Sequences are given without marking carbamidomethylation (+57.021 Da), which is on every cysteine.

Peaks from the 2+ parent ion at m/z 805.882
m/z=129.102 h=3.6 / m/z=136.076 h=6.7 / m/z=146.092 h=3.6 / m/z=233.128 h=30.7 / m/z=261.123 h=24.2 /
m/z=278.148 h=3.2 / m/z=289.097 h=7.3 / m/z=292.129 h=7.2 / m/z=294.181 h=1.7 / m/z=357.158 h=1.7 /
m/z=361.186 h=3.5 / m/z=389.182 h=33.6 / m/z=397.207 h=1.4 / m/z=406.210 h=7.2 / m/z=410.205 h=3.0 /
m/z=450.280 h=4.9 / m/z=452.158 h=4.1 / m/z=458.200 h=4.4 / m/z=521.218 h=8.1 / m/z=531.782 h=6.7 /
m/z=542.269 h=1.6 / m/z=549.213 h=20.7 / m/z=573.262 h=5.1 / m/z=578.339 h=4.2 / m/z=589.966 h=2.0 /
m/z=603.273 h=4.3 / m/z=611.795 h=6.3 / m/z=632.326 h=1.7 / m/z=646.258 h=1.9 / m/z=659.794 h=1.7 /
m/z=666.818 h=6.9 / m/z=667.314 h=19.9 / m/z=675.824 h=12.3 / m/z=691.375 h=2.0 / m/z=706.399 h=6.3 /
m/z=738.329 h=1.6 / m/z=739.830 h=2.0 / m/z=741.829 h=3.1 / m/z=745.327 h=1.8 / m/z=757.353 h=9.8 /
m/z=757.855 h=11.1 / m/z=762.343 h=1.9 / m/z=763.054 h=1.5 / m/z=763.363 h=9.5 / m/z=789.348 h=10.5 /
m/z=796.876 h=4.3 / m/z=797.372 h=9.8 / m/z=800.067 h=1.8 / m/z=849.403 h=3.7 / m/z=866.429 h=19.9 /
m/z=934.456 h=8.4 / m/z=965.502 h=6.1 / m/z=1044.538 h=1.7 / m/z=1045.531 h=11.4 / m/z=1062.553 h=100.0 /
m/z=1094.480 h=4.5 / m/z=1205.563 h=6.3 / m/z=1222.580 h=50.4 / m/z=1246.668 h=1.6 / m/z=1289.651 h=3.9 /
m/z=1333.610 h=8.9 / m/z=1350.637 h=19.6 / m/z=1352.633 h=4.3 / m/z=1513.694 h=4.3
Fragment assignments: 129.10: y1-H2O, 136.08: imm(Y), 233.13: a2, 261.12: b2, 289.10: QC internal, 292.13: YQ internal, 294.18: y2, 357.16: CPV internal, 361.19: a3, 389.18: b3, 450.28: y3, 452.16: YQC internal, 521.22: a4, 531.78: y8++, 549.21: b4, 578.34: y4, 603.27: y9-NH3++, 611.80: y9++, 646.26: b5, 667.31: y10-NH3++, 675.82: y10++, 706.40: y5, 745.33: b6, 757.35: y11++, 757.86: y11++ isotope, 796.88: parent-H2O++, 797.37: parent-NH3++, 849.40: y6-NH3, 866.43: y6, 965.50: y7, 1045.53: y8-NH3, 1062.55: y8, 1205.56: y9-NH3, 1222.58: y9, 1333.61: y10-NH3, 1350.64: y10, 1513.69: y11
Best hit: PYQCPVCQQRFK
Est. probability: 99%
Modifications: only the fixed ones; Formula: C70H107N21O19S2; Calculated monoisotopic mass: 1609.7494 Da; Backbone bonds with an ion: 10 of 11; Protein: Myc-associated zinc finger protein (MAZ, P56270); Residues: 306-317; Species: Homo sapiens; Observed mass: 1609.749 Da; Residues whose order the peaks leave open: F11-K12

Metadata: Species sampled: Homo sapiens. Sample conditions: strain: U2OS; treatment: untreated; time: 0 h; extract: His10-SUMO-2 conjugate purification (denaturing). Cleavage enzyme: trypsin. Fragmentation | HCD.